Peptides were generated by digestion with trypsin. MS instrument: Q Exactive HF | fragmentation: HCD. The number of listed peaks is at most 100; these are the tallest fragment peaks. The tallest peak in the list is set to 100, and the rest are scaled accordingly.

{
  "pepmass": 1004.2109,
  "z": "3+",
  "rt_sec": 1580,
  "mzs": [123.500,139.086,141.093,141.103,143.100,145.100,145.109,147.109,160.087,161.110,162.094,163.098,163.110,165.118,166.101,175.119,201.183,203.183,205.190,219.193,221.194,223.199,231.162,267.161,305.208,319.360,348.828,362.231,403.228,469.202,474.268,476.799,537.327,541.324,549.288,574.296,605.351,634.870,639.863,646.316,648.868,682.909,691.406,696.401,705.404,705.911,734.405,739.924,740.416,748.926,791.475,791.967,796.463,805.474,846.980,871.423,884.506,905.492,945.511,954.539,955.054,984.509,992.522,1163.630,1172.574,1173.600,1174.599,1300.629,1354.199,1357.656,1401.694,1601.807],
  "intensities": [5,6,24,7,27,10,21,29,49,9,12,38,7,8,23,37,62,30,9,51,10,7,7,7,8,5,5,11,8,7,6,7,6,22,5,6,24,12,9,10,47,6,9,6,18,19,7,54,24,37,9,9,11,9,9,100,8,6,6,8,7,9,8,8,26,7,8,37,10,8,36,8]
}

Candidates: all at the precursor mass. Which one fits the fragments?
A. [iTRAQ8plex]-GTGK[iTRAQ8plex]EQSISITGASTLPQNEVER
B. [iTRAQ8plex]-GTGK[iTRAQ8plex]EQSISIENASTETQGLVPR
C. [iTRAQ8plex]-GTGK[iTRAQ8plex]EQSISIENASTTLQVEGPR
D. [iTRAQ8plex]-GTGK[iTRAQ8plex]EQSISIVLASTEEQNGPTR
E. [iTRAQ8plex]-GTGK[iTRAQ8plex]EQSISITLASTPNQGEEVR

Chosen: A ([iTRAQ8plex]-GTGK[iTRAQ8plex]EQSISITGASTLPQNEVER).

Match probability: 99%
Marked peaks: 175.119 -> y1, 403.228 -> y3, 646.316 -> y5, 871.423 -> y7, 984.509 -> y8, 1172.574 -> y10, 1300.629 -> y12, 1401.694 -> y13, 1601.807 -> y15, 362.231 -> b1, 476.799 -> b4 2+, 541.324 -> b5 2+, 605.351 -> b6 2+, 648.868 -> b7 2+, 705.404 -> b8 2+, 748.926 -> b9 2+, 805.474 -> b10 2+, 884.506 -> b12 2+, 639.863 -> b7-H2O 2+, 696.401 -> b8-H2O 2+, 739.924 -> b9-H2O 2+, 740.416 -> b9-NH3 2+, 796.463 -> b10-H2O 2+, 846.980 -> b11-H2O 2+, 954.539 -> b14-H2O 2+, 469.202 -> PQNE internal, 705.911 -> b8 2+ M+1